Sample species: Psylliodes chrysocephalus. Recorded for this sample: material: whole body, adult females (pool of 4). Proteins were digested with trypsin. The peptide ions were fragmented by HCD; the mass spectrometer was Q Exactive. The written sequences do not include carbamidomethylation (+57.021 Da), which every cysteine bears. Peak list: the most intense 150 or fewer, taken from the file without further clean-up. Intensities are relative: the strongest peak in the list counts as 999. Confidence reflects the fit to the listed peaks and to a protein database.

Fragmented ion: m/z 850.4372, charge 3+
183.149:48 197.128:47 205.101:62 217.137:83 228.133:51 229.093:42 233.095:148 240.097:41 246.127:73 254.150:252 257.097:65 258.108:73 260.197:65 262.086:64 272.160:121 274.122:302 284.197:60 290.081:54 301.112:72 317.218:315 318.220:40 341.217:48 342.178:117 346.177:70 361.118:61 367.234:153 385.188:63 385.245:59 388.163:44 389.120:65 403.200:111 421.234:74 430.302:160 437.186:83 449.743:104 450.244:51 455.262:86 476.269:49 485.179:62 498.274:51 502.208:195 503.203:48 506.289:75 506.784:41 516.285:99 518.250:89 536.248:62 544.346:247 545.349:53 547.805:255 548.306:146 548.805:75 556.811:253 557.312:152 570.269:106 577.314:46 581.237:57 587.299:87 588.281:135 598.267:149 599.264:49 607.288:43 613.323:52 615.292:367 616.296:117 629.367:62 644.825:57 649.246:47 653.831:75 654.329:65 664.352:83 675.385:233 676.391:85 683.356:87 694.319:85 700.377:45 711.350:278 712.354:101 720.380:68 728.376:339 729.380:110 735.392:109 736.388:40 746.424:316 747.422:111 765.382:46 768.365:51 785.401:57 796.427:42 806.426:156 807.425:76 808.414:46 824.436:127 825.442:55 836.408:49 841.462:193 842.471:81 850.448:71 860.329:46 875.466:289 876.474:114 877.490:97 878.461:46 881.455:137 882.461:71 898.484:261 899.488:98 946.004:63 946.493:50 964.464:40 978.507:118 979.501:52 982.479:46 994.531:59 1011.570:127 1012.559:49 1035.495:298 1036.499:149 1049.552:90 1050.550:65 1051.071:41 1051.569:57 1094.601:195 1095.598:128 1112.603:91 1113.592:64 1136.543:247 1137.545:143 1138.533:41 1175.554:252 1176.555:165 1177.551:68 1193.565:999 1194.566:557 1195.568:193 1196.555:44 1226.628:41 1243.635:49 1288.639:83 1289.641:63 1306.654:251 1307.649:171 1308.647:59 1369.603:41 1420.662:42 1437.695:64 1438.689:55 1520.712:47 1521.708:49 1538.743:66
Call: LCNNLILGITMIGTCEAMNLGIK
Conf.: confident, 99%
Molecular formula: C108H189N29O33S4; Share of listed intensity explained: 70%; Cleavages seen: 20 of 22; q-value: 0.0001; Protein: 3-hydroxyisobutyrate dehydrogenase (PSYICH_LOCUS6988, A0A9P0GDR8); Organism: Psylliodes chrysocephalus; Observed mass: 2548.290 Da; Order not shown by the fragments: L1-C2, I22-K23
Ions assigned: 205.10 int TM-CO, 228.13 int NL, 229.09 int NN, 233.10 int TM, 246.13 a2, 254.15 int GIT-H2O, 260.20 y2, 262.09 int TC, 272.16 int GIT, 274.12 b2, 284.20 int ILG, 290.08 int CE, 317.22 y3, 318.22 y3 13C, 341.22 int NLI, 342.18 int NNL, 346.18 int ITM, 361.12 int CEA, 385.25 int LGIT, 388.16 b3, 403.20 int GITM, 430.30 y4, 455.26 int NNLI, 485.18 b4-NH3, 502.21 b4, 518.25 y9^2, 544.35 y5, 545.35 y5 13C, 587.30 a5, 588.28 y11-H2O^2, 598.27 b5-NH3, 615.29 b5, 616.30 b5 13C, 644.83 y12-H2O^2, 653.83 y12^2, 654.33 y12^2 13C, 675.39 y6, 676.39 y6 13C, 700.38 a6, 711.35 b6-NH3, 712.35 b6-NH3 13C, 728.38 b6, 729.38 b6 13C, 746.42 y7, 747.42 y7 13C, 824.44 b7-NH3, 825.44 b7-NH3 13C, 841.46 b7, 842.47 b7 13C, 875.47 y8, 876.47 y8 13C, 881.46 b8-NH3, 882.46 b8-NH3 13C, 898.48 b8, 899.49 b8 13C, 994.53 b9-NH3, 1011.57 b9, 1035.50 y9, 1036.50 y9 13C, 1094.60 b10-H2O, 1095.60 b10-H2O 13C, 1112.60 b10, 1136.54 y10, 1137.55 y10 13C, 1175.55 y11-H2O, 1176.56 y11-H2O 13C, 1177.55 y11-H2O 13C2, 1193.57 y11, 1194.57 y11 13C, 1195.57 y11 13C2, 1226.63 b11-NH3, 1288.64 y12-H2O, 1289.64 y12-H2O 13C, 1306.65 y12, 1307.65 y12 13C, 1308.65 y12 13C2, 1420.66 y13-NH3, 1437.70 y13, 1438.69 y13 13C, 1520.71 y14-H2O, 1521.71 y14-NH3, 1538.74 y14